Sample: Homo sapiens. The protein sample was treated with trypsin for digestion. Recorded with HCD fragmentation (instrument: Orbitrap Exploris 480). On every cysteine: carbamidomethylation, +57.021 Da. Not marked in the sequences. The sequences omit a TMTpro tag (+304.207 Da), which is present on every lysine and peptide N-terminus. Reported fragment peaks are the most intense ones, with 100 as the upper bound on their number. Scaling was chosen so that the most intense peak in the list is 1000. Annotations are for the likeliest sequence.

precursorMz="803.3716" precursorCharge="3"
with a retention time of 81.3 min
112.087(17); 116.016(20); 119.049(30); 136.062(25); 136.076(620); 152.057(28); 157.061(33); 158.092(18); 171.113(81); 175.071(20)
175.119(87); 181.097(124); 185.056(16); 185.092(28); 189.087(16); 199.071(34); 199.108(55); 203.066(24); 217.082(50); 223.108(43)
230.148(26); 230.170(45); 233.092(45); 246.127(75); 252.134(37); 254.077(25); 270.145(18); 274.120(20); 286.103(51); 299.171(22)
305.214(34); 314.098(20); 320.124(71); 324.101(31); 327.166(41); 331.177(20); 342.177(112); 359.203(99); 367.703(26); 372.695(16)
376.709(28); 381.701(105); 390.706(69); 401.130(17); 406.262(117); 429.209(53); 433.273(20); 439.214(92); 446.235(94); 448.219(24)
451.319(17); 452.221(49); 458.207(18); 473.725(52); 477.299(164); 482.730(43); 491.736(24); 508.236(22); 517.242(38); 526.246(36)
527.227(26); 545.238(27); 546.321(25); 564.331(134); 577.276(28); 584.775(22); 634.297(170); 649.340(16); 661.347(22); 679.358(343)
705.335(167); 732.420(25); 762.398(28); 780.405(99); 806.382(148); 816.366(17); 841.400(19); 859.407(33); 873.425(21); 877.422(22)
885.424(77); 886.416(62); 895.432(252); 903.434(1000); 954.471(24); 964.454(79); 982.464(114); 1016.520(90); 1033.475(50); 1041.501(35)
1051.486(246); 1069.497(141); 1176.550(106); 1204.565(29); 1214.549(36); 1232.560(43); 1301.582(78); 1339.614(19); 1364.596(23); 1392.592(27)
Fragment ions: [(112.087, "immonium R-NH3"), (136.076, "immonium Y"), (157.061, "internal-SS-H2O"), (158.092, "y1-NH3"), (171.113, "internal-PT-CO"), (175.071, "internal-SS"), (175.119, "y1"), (181.097, "internal-PT-H2O"), (185.056, "internal-SD-H2O"), (185.092, "internal-SP"), (189.087, "internal-DT-CO"), (199.071, "internal-DT-H2O"), (199.108, "internal-PT"), (203.066, "internal-SD"), (217.082, "internal-DT"), (246.127, "internal-CI-CO"), (252.134, "internal-PTA-H2O"), (270.145, "internal-PTA"), (274.120, "internal-CI"), (305.214, "whole tag"), (324.101, "internal-YC"), (327.166, "internal-PTAG"), (342.177, "y3-NH3"), (359.203, "y3"), (406.262, "b1"), (429.209, "y4-NH3"), (446.235, "y4"), (452.221, "y9++"), (458.207, "internal-PTAGM"), (477.299, "b2"), (545.238, "internal-PTAGMS"), (546.321, "b3-H2O"), (564.331, "b3"), (577.276, "y5"), (634.297, "y6"), (661.347, "b4-H2O"), (679.358, "b4"), (705.335, "y7"), (762.398, "b5-H2O"), (780.405, "b5"), (806.382, "y8"), (877.422, "b6-H2O"), (885.424, "y9-H2O"), (886.416, "y9-NH3"), (895.432, "b6"), (903.434, "y9"), (954.471, "a7"), (964.454, "b7-H2O"), (982.464, "b7"), (1016.520, "y10"), (1041.501, "a8"), (1051.486, "b8-H2O"), (1069.497, "b8"), (1176.550, "y11"), (1204.565, "a9"), (1214.549, "b9-H2O"), (1232.560, "b9"), (1339.614, "y12"), (1364.596, "a10"), (1392.592, "b10")]
Proposed peptide: TASDTDSSYCIPTAGMSPSR (prob. 99%)
PTMs: only the fixed ones; Chemical formula: C92[13C]7H159N25[15N]2O38S2; Calculated monoisotopic mass: 2407.0956 Da; Share of listed intensity explained: 80%; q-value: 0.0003; Neutral mass: 2407.093 Da; Stretches of unproven order: P18-S19